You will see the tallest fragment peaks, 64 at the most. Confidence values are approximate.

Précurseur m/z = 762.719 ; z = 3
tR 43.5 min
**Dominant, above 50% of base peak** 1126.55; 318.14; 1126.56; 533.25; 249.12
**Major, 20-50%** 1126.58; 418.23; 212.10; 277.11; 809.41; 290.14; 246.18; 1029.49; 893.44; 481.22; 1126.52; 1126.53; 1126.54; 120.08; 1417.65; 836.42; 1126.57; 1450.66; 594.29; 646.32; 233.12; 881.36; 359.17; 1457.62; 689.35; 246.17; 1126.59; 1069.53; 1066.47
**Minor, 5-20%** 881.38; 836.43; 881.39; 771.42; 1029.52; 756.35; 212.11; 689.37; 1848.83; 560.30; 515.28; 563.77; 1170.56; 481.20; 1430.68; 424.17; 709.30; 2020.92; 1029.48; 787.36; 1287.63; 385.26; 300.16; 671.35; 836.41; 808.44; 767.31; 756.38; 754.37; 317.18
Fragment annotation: nothing assigned
Peptide: none found
Measured neutral mass: 2285.135 Da

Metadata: The study covers Escherichia coli and Saccharomyces cerevisiae. Recorded for this sample: extract: in-gel trypsin digest. The proteins were cleaved with trypsin. Acquisition was done on TripleTOF 5600.